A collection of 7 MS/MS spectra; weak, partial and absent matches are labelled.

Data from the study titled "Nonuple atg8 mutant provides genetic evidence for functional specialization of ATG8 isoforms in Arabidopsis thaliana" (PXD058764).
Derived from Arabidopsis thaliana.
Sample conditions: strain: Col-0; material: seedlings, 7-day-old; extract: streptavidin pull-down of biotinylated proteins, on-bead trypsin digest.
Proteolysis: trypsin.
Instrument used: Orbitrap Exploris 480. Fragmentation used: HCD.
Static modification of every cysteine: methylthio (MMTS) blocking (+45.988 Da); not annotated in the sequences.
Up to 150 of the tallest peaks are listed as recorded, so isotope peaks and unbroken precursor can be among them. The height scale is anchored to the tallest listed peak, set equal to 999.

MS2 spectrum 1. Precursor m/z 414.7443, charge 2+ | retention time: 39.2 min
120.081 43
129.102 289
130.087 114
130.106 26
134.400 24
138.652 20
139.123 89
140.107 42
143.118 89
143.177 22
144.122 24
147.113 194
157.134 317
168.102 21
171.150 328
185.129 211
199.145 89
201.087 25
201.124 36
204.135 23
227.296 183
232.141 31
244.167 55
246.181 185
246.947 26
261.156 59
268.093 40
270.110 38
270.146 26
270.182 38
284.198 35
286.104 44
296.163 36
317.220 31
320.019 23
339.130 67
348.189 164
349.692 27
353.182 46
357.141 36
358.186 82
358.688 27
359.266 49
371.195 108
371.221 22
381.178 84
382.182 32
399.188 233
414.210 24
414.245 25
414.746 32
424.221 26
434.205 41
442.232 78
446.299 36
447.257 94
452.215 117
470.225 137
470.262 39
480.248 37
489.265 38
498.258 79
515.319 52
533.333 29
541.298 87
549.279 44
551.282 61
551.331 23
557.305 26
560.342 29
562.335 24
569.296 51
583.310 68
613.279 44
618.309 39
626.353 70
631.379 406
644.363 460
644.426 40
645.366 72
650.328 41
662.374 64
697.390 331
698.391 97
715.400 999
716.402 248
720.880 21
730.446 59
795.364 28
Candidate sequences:
1) IAE(-h2o)SSLVK (70%)
2) IAES(-h2o)SLVK (15%)
Labelled peaks, taking the likeliest candidate:
129.102,y1-H2O
130.087,y1-NH3
130.106,y1-H2O isotope
147.113,y1
157.134,a2
185.129,b2
201.124,int(SL)
246.181,y2
268.093,int(E(-h2o)SS-H2O)
270.110,int(AE(-h2o)S)
286.104,int(E(-h2o)SS)
296.163,b3
349.692,y7-NH3 2+
357.141,int(AE(-h2o)SS)
359.266,y3
399.188,int(E(-h2o)SSL)
414.746,precursor 2+
442.232,a5
446.299,y4
452.215,b5-H2O
470.225,b5
515.319,y5-H2O
533.333,y5
583.310,b6
626.353,y6-H2O
644.363,y6
645.366,y6 isotope
697.390,y7-H2O
698.391,y7-H2O isotope
715.400,y7
716.402,y7 isotope

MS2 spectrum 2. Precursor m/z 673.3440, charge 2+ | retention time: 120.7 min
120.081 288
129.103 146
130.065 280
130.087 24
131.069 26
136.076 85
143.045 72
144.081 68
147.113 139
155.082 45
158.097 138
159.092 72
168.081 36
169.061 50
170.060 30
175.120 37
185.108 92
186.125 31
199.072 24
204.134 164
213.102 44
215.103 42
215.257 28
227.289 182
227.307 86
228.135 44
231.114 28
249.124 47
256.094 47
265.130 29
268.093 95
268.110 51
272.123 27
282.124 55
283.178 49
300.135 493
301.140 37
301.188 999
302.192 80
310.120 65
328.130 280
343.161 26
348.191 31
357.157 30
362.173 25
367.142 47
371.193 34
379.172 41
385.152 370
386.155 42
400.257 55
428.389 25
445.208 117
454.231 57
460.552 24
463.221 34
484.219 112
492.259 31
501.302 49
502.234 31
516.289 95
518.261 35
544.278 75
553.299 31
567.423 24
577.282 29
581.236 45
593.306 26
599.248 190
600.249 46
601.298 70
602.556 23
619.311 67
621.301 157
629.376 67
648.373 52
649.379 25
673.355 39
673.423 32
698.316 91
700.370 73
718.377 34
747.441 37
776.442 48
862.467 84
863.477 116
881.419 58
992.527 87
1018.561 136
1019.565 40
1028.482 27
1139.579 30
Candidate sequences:
1) (+26)-DWGVDVFTVPGK (85%)
Modifications: an acetaldehyde adduct on the N-terminus
Matched intensity: 59%
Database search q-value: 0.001
Organism: Escherichia coli
Order not shown by the fragments: D1-W2
Labelled peaks:
120.081,immonium F
129.103,y1-H2O
130.087,y1-NH3
147.113,y1
155.082,int(PG)
159.092,immonium W
186.125,y2-H2O
204.134,y2
215.103,int(VD)
231.114,int(FT-H2O)
249.124,int(FT)
272.123,int(GVD)
283.178,y3-H2O
300.135,a2
301.140,a2 isotope
301.188,y3
302.192,y3 isotope
310.120,b2-H2O
328.130,b2
348.191,int(VFT)
357.157,a3
362.173,int(DVF)
367.142,b3-H2O
371.193,int(GVDV)
385.152,b3
386.155,b3 isotope
400.257,y4
463.221,int(DVFT)
484.219,b4
501.302,y5
581.236,b5-H2O
599.248,b5
600.249,b5 isotope
648.373,y6
649.379,y6 isotope
698.316,b6
747.441,y7
862.467,y8
1018.561,y10
1019.565,y10 isotope

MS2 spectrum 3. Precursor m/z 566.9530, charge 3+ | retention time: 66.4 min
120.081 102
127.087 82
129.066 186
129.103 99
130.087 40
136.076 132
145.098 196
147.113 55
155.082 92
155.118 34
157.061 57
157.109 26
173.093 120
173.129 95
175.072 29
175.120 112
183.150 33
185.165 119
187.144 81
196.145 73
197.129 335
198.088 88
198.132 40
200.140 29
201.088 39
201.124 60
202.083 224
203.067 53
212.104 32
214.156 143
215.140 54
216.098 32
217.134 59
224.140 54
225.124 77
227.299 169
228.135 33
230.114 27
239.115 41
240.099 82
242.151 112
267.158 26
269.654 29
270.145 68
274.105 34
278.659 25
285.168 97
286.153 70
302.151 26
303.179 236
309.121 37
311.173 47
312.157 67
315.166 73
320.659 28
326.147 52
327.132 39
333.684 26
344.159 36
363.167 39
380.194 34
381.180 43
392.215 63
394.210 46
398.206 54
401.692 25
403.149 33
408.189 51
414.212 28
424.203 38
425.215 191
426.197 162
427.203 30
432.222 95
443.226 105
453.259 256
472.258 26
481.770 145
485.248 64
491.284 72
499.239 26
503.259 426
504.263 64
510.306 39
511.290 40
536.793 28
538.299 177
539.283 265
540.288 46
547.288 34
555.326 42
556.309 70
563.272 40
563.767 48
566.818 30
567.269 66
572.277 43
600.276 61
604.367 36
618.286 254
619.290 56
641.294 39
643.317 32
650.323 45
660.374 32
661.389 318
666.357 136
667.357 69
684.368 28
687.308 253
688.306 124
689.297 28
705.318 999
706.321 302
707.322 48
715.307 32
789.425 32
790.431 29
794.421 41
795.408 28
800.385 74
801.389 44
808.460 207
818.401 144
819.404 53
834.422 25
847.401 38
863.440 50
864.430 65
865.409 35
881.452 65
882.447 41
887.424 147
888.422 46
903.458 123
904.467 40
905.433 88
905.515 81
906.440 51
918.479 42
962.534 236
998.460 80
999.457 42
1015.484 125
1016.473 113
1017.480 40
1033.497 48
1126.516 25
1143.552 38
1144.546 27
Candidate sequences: none found

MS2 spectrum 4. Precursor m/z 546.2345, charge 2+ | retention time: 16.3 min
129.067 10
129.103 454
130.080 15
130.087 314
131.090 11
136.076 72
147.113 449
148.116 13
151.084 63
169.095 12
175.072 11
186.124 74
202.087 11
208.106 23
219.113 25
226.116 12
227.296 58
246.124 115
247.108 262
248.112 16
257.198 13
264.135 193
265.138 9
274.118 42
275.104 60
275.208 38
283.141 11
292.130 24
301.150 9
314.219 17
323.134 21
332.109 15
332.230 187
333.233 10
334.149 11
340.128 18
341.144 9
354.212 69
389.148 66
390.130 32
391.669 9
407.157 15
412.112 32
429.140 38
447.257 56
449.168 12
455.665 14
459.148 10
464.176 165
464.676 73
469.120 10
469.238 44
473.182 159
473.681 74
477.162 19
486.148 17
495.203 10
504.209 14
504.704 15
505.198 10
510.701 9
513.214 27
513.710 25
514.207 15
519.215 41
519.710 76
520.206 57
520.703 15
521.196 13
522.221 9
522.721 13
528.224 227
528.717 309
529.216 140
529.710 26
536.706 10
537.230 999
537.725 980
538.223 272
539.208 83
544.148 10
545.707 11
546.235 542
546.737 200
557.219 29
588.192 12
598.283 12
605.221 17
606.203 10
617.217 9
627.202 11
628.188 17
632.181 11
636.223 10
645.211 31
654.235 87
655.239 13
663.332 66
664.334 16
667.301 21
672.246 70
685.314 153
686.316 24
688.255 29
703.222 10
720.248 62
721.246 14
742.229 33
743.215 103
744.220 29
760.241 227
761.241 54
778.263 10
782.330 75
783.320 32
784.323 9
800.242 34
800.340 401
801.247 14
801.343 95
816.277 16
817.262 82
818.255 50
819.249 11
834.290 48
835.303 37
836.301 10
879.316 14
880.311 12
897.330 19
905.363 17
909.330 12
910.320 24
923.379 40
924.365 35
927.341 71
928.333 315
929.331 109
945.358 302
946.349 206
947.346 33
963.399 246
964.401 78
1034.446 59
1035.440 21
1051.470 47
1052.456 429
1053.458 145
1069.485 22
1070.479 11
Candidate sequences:
1) QYDSEDGKK + a sodium ion in place of a proton (+21.982 Da) (site open) (90%)
Labelled peaks:
129.103,y1-H2O
130.087,y1-NH3
131.090,y1-NH3 isotope
136.076,immonium Y
147.113,y1
148.116,y1 isotope
186.124,int(GK)
257.198,y2-H2O
264.135,a2
265.138,a2 isotope
274.118,b2-H2O
275.104,b2-NH3
275.208,y2
292.130,b2
301.150,int(DGK)
314.219,y3-H2O
332.230,y3
333.233,y3 isotope
389.148,b3-H2O
390.130,b3-NH3
391.669,y7-H2O 2+
407.157,b3
447.257,y4
464.176,b8-H2O 2+
464.676,b8-H2O 2+ isotope
469.120,int(DSE(na)D)
473.182,b8 2+
473.681,b8 2+ isotope
477.162,b4-NH3
537.230,precursor-H2O 2+
546.235,precursor 2+
546.737,precursor 2+ isotope
598.283,y5
617.217,a5
627.202,b5-H2O
628.188,b5-NH3
645.211,b5
667.301,y6-H2O
685.314,y6
686.316,y6 isotope
742.229,b6-H2O
743.215,b6-NH3
744.220,b6-NH3 isotope
760.241,b6
761.241,b6 isotope
782.330,y7-H2O
783.320,y7-NH3
784.323,y7-NH3 isotope
800.242,b7-NH3
800.340,y7
801.247,b7-NH3 isotope
801.343,y7 isotope
817.262,b7
927.341,b8-H2O
928.333,b8-NH3
929.331,b8-NH3 isotope
945.358,b8
963.399,y8
964.401,y8 isotope

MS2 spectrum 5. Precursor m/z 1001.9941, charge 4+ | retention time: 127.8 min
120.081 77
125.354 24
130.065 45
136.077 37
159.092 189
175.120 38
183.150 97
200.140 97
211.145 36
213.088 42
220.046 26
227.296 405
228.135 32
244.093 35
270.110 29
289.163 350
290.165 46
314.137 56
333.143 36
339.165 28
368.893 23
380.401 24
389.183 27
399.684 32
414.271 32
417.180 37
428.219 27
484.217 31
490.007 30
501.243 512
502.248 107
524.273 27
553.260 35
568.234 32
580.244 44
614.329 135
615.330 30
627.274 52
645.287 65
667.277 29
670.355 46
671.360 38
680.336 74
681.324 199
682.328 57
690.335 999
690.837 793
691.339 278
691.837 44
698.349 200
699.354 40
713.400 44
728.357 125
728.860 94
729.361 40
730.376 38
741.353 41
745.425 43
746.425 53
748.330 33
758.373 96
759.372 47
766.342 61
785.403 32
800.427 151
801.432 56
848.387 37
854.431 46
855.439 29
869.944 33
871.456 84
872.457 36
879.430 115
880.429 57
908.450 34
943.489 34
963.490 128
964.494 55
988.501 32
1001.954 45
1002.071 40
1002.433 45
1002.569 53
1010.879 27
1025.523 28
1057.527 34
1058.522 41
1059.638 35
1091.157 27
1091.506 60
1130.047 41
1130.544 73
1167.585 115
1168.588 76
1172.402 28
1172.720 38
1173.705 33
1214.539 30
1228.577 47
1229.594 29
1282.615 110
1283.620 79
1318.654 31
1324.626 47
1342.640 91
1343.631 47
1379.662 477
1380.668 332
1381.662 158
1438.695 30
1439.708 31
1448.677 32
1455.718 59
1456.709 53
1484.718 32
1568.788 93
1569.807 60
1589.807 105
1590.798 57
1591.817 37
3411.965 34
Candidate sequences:
1) NLGQDGLPSSTASNILWSTGSLSEPIPN(deam)GFYSVIPDNR (90%)
Modifications: deamidation on N28
Chemical formula: C176H270N46O61
Matched intensity: 70%
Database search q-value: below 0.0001
Order not shown by the fragments: N1-L2, G3-L7, P8-S13, W17-E24, P25-I26, G29-F30, P35-D36
Labelled peaks:
120.081,immonium F
136.077,immonium Y
159.092,immonium W
175.120,y1
183.150,int(LP-CO)
200.140,a2
211.145,int(LP)
213.088,int(PN(deam))
228.135,b2
244.093,int(QD)
270.110,int(PN(deam)G)
289.163,y2
290.165,y2 isotope
314.137,int(SEP)
333.143,int(STGS)
417.180,int(PN(deam)GF)
484.217,y4-NH3
501.243,y4
502.248,y4 isotope
568.234,b6-NH3
580.244,int(PN(deam)GFY)
614.329,y5
615.330,y5 isotope
667.277,int(PN(deam)GFYS)
670.355,a7
671.360,a7 isotope
680.336,b7-H2O
681.324,b7-NH3
682.328,b7-NH3 isotope
690.335,y12 2+
690.837,y12 2+ isotope
691.339,y12 2+ 2nd isotope
691.837,y12 2+ 3rd isotope
698.349,b7
699.354,b7 isotope
713.400,y6
800.427,y7
801.432,y7 isotope
963.490,y8
964.494,y8 isotope
1167.585,y10
1168.588,y10 isotope
1228.577,b13
1282.615,y11
1283.620,y11 isotope
1324.626,b14-H2O
1342.640,b14
1379.662,y12
1380.668,y12 isotope
1381.662,y12 2nd isotope
1438.695,b15-NH3
1439.708,b15-NH3 isotope
1455.718,b15
1456.709,b15 isotope
1568.788,b16
1589.807,y14
1590.798,y14 isotope

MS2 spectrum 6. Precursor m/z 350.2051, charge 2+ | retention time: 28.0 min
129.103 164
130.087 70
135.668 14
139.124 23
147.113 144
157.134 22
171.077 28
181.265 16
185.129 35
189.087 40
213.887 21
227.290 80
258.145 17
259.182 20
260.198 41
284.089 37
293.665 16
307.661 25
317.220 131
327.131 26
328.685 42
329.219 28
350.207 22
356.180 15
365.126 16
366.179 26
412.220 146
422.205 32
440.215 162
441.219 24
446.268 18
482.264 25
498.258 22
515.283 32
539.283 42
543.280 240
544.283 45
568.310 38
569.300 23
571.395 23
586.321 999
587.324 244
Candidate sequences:
1) IAS(-h2o)EGLK (80%)
2) IASE(-h2o)GLK (10%)
Labelled peaks, taking the likeliest candidate:
129.103,y1-H2O
130.087,y1-NH3
147.113,y1
157.134,a2
185.129,b2
258.145,y5 2+
260.198,y2
293.665,y6 2+
317.220,y3
327.131,int(AS(-h2o)EG)
350.207,precursor 2+
412.220,a5
422.205,b5-H2O
440.215,b5
441.219,b5 isotope
498.258,y5-NH3
515.283,y5
568.310,y6-H2O
569.300,y6-NH3
586.321,y6
587.324,y6 isotope

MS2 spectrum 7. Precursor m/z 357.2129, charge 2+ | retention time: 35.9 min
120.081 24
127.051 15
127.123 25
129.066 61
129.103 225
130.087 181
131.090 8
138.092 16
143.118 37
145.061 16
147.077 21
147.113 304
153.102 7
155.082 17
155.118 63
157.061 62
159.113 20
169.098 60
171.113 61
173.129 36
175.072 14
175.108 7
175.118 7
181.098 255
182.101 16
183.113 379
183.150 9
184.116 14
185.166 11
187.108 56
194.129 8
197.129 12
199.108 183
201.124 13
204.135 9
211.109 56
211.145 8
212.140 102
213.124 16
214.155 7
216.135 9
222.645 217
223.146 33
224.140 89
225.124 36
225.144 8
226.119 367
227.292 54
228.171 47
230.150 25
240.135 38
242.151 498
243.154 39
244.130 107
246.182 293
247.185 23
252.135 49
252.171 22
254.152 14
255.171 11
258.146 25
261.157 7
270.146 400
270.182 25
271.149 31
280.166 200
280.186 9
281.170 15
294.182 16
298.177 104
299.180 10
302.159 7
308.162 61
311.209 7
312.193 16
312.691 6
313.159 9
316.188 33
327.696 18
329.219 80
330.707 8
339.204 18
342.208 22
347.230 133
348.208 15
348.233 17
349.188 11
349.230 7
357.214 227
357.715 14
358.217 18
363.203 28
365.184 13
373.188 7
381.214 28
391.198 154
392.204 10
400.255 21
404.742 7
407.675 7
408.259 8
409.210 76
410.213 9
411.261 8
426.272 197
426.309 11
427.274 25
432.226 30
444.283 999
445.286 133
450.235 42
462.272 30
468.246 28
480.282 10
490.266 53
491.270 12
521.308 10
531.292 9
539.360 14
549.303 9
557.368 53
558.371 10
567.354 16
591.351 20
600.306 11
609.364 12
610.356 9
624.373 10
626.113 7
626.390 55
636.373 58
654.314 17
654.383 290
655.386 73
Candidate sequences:
1) SS(-h2o)LPTVK (75%)
2) S(-h2o)SLPTVK (10%)
Labelled peaks, taking the likeliest candidate:
129.066,a2
129.103,y1-H2O
130.087,y1-NH3
131.090,y1-NH3 isotope
147.113,y1
155.118,int(S(-h2o)L-CO)
157.061,b2
171.113,int(PT-CO)
173.129,int(TV-CO)
181.098,int(PT-H2O)
182.101,int(PT-H2O) isotope
183.113,int(S(-h2o)L)
183.150,int(LP-CO)
184.116,int(S(-h2o)L) isotope
199.108,int(PT)
201.124,int(TV)
211.145,int(LP)
222.645,y4 2+
223.146,y4 2+ isotope
228.171,y2-H2O
242.151,a3
243.154,a3 isotope
246.182,y2
247.185,y2 isotope
252.135,b3-H2O
270.146,b3
270.182,y5-H2O 2+
271.149,b3 isotope
280.166,int(S(-h2o)LP)
281.170,int(S(-h2o)LP) isotope
294.182,int(LPT-H2O)
298.177,int(PTV)
299.180,int(PTV) isotope
312.193,int(LPT)
329.219,y3-H2O
347.230,y3
348.208,precursor-H2O 2+
348.233,y3 isotope
349.188,b4-H2O
357.214,precursor 2+
357.715,precursor 2+ isotope
381.214,int(S(-h2o)LPT)
411.261,int(LPTV)
426.272,y4-H2O
427.274,y4-H2O isotope
444.283,y4
445.286,y4 isotope
450.235,b5-H2O
468.246,b5
539.360,y5-H2O
549.303,b6-H2O
557.368,y5
558.371,y5 isotope
609.364,y6-NH3
626.390,y6